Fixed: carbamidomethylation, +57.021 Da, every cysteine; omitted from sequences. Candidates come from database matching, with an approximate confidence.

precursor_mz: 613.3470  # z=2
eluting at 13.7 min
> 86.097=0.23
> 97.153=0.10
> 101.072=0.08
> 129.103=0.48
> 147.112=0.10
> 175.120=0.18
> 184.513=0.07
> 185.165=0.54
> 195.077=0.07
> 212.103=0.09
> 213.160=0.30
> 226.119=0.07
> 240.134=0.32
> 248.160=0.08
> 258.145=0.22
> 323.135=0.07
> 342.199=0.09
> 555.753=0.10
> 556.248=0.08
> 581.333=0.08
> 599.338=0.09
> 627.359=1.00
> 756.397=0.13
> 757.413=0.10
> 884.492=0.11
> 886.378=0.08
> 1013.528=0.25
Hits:
- VIEKEPGAVQR (confidence 0.99)
Modified residues: none; Elemental formula: C53H92N16O17; Calculated monoisotopic mass: 1224.6826 Da; Error: -2.6 ppm; Cleavages seen: 5 of 10; Source protein: Transcriptional regulator, XRE family (Pden_0485, A1AZA3); Protein positions: 83-93; Protein's organism: Paracoccus denitrificans; Measured neutral mass: 1224.679 Da; Residues the ladder does not order: V1-I2, P6-Q10
Marked peaks: {"y6+": 627.36, "a2+": 185.17, "EK-H2O internal": 240.13, "b2+": 213.16, "y9+": 1013.53, "L/I immonium": 86.10, "EK internal": 258.15, "y1+": 175.12, "y7+": 756.40, "y8+": 884.49, "b3+": 342.20, "b5+": 599.34, "Q immonium": 101.07, "b5-H2O+": 581.33, "PGA internal": 226.12}

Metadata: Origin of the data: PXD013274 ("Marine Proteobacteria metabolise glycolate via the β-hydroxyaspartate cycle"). The sample was sourced from Paracoccus denitrificans PD1222. The sample: strain: PD1222; material: cells; time: mid-exponential phase; extract: SDS lysate, tryptic peptides (SP3). The protease here was trypsin. Analysis was carried out on Q Exactive.